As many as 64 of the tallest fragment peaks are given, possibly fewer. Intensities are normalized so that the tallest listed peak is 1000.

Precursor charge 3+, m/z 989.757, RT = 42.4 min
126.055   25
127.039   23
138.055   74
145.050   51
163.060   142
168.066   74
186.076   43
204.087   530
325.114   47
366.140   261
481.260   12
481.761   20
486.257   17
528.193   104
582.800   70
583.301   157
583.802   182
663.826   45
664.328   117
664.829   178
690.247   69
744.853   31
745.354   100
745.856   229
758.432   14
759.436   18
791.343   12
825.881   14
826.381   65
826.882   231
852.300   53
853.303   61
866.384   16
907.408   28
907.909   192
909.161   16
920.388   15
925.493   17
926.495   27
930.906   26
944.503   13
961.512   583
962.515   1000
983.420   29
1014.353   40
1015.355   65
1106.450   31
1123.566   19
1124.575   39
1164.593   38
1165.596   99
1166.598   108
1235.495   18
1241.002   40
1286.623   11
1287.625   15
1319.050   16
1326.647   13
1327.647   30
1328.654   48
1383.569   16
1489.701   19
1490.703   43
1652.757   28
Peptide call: VTEGVTEEEDKEAQ(+0.98)GQEGEEAEEGEEK with an M+1 precursor
Confidence: 45%
Other candidates: VTEGVTEEEDKEAQGQ(+0.98)EGEEAEEGEEK with an M+1 precursor (confidence 25%)
Peak identities for the first candidate:
486.26 b5+
791.34 y7+
866.38 b16++
920.39 y8+
930.91 b17++
983.42 prec-H2O+++
1106.45 y10+
1235.50 y11+
1241.00 y22++
1319.05 y24++
1383.57 y25++

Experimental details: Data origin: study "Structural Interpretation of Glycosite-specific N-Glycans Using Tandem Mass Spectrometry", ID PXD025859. Proteins reduced (DTT), alkylated (iodoacetamide), trypsin digested twice, desalted on C18/HLB; intact glycopeptides enriched by Oasis MAX and/or ZIC-HILIC in different orders; some treated with exoglycosidases; LC-MS/MS on Orbitrap Fusion Lumos with stepped collision energy. Sample conditions: organism: Mus musculus; material: brain; treatment: sialidase. Protein cleavage by trypsin. For these measurements the instrument was Orbitrap Fusion Lumos and fragmentation was done by HCD.